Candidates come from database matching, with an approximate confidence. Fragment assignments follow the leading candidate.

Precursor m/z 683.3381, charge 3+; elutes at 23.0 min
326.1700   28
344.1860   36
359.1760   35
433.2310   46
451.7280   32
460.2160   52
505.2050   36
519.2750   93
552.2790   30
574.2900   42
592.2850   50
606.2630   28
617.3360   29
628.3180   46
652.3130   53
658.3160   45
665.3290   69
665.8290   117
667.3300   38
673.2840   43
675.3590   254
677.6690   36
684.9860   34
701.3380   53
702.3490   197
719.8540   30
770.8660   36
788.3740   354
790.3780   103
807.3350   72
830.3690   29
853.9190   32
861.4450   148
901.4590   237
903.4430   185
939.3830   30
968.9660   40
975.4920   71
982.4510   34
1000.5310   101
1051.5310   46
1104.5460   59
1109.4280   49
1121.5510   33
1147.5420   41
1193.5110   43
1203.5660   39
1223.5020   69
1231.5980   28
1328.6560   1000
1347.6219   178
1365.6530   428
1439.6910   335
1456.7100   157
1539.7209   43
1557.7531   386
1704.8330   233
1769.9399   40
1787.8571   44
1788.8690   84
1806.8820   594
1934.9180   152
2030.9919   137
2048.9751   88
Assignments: 701.3380 = y6 | 788.3740 = y7 +S | 901.4590 = y8 +I | 1000.5310 = y9 +V | 1231.5980 = y11 +GC[Propionamide] | 1328.6560 = y12 +P | 1456.7100 = y13 +Q | 1557.7531 = y14 +T | 1704.8330 = y15 +F | 903.4430 = y16++ +T | 1934.9180 = y17 +E | 344.1860 = b3 +LET | 1147.5420 = b10 | 1439.6910 = y13-NH3 | 719.8540 = y13-H2O++ | 770.8660 = y14-NH3++ | 1787.8571 = y16-H2O | 1788.8690 = y16-NH3 | 326.1700 = b3-H2O | 574.2900 = b5-H2O | 702.3490 = b6-H2O | 677.6690 = precursor-NH3+++ | 628.3180 = PGC[Propionamide]VIS internal
Peptide call: LETFTQPGC[Propionamide]VISGC[Carbamidomethyl]HTVK [leaning]
Neutral mass: 2046.992 Da

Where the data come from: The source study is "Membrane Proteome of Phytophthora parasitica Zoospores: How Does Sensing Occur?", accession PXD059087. Species: Phytophthora nicotianae. Recorded for this sample: material: zoospore flagella membrane fraction; time: zoospore stage; medium: V8 liquid medium, then 2% water agar for 7 days, zoospores released in water; extract: membrane-enriched (Mem-PER), SDS-PAGE gel band in-gel tryptic digest. The digestion used trypsin. Mass spectrometer used: timsTOF Pro.